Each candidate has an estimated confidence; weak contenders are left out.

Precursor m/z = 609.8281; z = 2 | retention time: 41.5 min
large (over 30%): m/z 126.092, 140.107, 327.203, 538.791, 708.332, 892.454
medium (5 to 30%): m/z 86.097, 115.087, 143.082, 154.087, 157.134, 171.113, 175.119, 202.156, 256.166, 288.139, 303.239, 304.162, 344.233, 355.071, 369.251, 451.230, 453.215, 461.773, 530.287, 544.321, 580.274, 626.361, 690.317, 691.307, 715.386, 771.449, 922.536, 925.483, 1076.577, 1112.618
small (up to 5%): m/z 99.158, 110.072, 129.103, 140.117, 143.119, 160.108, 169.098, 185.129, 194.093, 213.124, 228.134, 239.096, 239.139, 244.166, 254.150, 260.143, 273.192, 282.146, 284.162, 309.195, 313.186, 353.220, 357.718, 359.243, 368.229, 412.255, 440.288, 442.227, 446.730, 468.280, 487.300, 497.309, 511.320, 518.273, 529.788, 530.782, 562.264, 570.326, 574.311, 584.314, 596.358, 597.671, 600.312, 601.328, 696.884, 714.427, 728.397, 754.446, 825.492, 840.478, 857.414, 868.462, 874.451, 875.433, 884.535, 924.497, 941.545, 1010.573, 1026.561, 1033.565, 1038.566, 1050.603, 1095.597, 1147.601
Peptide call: AAK(prop)K(prop)QEFER [90%]
Molecular formula: C54H87N15O17
Share of listed intensity explained: 45%
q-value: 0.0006
From protein: Thyroid transcription factor 1-associated protein 26 (CCDC59, Q9P031)
Location: 184-192
Organism: Homo sapiens
Precursor neutral mass: 1217.642 Da
Marked peaks:
175.119: y1
304.162: y2
451.230: y3
580.274: y4
708.332: y5
892.454: y6
446.730: y6++
1076.577: y7
538.791: y7++
574.311: y8++
143.082: b2
327.203: b3
511.320: b4
256.166: b4++
562.264: y4-H2O
690.317: y5-H2O
691.307: y5-NH3
874.451: y6-H2O
875.433: y6-NH3
529.788: y7-H2O++
309.195: b3-H2O
115.087: a2
313.186: internal K(prop)Q
369.251: internal K(prop)K(prop)
440.288: internal AK(prop)K(prop)
442.227: internal K(prop)QE
497.309: internal K(prop)K(prop)Q

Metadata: The material is from Homo sapiens. Sample conditions: strain: U2OS; material: cells (histone gel bands from total extract). Proteolysis was carried out with trypsin. The fragmentation method was HCD, and the measurements were made on Q Exactive HF.